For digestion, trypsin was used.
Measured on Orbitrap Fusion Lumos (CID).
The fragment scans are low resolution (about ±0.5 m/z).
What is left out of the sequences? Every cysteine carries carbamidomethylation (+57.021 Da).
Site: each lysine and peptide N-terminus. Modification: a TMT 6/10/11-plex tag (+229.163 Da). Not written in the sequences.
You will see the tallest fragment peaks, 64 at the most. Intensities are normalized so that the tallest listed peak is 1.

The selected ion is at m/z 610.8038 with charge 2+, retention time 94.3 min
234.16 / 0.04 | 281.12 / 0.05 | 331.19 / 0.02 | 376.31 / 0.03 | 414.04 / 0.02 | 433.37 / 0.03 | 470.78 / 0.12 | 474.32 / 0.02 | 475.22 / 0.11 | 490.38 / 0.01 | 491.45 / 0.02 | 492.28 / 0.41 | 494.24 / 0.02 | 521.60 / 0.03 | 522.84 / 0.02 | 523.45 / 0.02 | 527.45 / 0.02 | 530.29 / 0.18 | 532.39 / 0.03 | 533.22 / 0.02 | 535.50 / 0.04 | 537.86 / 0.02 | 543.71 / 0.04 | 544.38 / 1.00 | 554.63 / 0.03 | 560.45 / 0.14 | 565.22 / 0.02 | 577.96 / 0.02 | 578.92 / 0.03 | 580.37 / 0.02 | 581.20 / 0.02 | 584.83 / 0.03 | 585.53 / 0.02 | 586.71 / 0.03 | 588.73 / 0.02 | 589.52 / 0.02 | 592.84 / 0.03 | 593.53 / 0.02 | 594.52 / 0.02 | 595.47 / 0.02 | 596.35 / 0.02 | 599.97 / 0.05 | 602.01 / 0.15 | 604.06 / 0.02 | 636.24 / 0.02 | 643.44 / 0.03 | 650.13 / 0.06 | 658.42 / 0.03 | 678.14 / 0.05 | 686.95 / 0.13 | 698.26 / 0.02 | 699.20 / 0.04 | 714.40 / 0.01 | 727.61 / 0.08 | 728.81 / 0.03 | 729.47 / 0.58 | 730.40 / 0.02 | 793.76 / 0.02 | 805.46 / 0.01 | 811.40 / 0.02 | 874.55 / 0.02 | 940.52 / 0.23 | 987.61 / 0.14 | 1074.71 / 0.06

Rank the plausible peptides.
- LAEDAPNFD (0.95)

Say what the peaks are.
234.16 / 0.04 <n/a> | 281.12 / 0.05 <y2> | 331.19 / 0.02 <n/a> | 376.31 / 0.03 <n/a> | 414.04 / 0.02 <n/a> | 433.37 / 0.03 <n/a> | 470.78 / 0.12 <n/a> | 474.32 / 0.02 <y4-18> | 475.22 / 0.11 <y4-17> | 490.38 / 0.01 <n/a> | 491.45 / 0.02 <n/a> | 492.28 / 0.41 <y4> | 494.24 / 0.02 <n/a> | 521.60 / 0.03 <n/a> | 522.84 / 0.02 <n/a> | 523.45 / 0.02 <n/a> | 527.45 / 0.02 <n/a> | 530.29 / 0.18 <n/a> | 532.39 / 0.03 <n/a> | 533.22 / 0.02 <n/a> | 535.50 / 0.04 <n/a> | 537.86 / 0.02 <n/a> | 543.71 / 0.04 <n/a> | 544.38 / 1.00 <n/a> | 554.63 / 0.03 <n/a> | 560.45 / 0.14 <n/a> | 565.22 / 0.02 <n/a> | 577.96 / 0.02 <n/a> | 578.92 / 0.03 <n/a> | 580.37 / 0.02 <n/a> | 581.20 / 0.02 <n/a> | 584.83 / 0.03 <n/a> | 585.53 / 0.02 <n/a> | 586.71 / 0.03 <n/a> | 588.73 / 0.02 <n/a> | 589.52 / 0.02 <n/a> | 592.84 / 0.03 <n/a> | 593.53 / 0.02 <n/a> | 594.52 / 0.02 <n/a> | 595.47 / 0.02 <n/a> | 596.35 / 0.02 <n/a> | 599.97 / 0.05 <n/a> | 602.01 / 0.15 <precursor-18^2> | 604.06 / 0.02 <n/a> | 636.24 / 0.02 <n/a> | 643.44 / 0.03 <n/a> | 650.13 / 0.06 <n/a> | 658.42 / 0.03 <b4> | 678.14 / 0.05 <n/a> | 686.95 / 0.13 <n/a> | 698.26 / 0.02 <n/a> | 699.20 / 0.04 <n/a> | 714.40 / 0.01 <n/a> | 727.61 / 0.08 <n/a> | 728.81 / 0.03 <n/a> | 729.47 / 0.58 <b5> | 730.40 / 0.02 <b5 M+1> | 793.76 / 0.02 <n/a> | 805.46 / 0.01 <n/a> | 811.40 / 0.02 <n/a> | 874.55 / 0.02 <n/a> | 940.52 / 0.23 <b7> | 987.61 / 0.14 <n/a> | 1074.71 / 0.06 <n/a>

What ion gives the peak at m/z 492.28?
Ion y4 is the peak at m/z 492.28: the last 4 residues (PNFD), charge 1+.